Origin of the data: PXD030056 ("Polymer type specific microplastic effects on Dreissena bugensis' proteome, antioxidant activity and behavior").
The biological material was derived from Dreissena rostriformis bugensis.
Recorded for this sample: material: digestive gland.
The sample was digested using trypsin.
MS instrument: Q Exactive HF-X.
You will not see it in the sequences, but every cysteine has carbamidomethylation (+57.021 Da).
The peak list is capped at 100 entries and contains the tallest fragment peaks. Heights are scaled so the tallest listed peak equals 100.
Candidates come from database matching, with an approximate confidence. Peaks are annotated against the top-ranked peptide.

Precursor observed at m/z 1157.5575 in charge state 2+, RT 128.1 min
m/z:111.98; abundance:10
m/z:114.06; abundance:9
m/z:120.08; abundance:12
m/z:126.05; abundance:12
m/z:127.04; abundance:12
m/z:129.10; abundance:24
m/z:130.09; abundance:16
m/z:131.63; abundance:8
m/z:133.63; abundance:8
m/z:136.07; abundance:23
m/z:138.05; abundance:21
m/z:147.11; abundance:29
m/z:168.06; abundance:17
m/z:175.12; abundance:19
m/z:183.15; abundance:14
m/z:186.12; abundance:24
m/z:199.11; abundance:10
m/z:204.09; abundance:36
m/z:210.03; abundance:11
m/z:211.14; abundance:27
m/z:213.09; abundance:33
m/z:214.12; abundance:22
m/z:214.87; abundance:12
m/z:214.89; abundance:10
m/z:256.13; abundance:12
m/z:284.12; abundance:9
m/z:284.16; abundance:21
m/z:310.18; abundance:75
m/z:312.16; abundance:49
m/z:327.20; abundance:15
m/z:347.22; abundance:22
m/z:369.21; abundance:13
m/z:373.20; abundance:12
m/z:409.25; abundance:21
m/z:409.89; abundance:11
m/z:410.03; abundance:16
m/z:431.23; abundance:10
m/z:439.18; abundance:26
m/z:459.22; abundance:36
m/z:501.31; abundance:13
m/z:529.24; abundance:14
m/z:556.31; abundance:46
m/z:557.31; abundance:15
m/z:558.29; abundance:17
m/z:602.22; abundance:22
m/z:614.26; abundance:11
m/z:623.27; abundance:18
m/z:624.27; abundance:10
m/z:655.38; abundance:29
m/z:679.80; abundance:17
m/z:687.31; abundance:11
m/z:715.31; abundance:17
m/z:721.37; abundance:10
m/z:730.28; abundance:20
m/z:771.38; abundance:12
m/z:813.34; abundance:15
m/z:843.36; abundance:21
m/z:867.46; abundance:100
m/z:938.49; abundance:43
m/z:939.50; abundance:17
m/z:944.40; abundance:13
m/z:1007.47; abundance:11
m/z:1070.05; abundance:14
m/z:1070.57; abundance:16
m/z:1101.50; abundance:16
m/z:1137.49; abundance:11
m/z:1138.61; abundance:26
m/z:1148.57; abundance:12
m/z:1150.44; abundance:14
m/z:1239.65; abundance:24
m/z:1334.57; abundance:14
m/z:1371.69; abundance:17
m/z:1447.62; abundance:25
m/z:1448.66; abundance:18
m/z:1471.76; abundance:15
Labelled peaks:
147.11	y1
310.18	y2
409.25	y3
556.31	y4
655.38	y5
867.46	y7
938.49	y8
1138.61	y10
1239.65	y11
1471.76	y13
211.14	b2
369.21	b4
529.24	b5
715.31	b7
843.36	b8
944.40	b9
129.10	y1-H2O
130.09	y1-NH3
183.15	a2
687.31	a7
1148.57	prec-H2O++
256.13	internal PTG
284.12	internal APD
312.16	internal PDV
459.22	internal PDVF
558.29	internal PDVFV
602.22	internal PTGCGE
120.08	imm(F)
136.07	imm(Y)
Candidates, best first: {"LPTGCGEQTMTSLAPDVFVYK": 0.99}
Mods: only the fixed ones | Elemental formula: C102H160N24O33S2 | Precursor error: -0.7 ppm | Bonds covered: 15 of 20 | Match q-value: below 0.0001 | Stretches of unproven order: L1-P2, T3-G4, G6-E7, S12-L13, P15-D16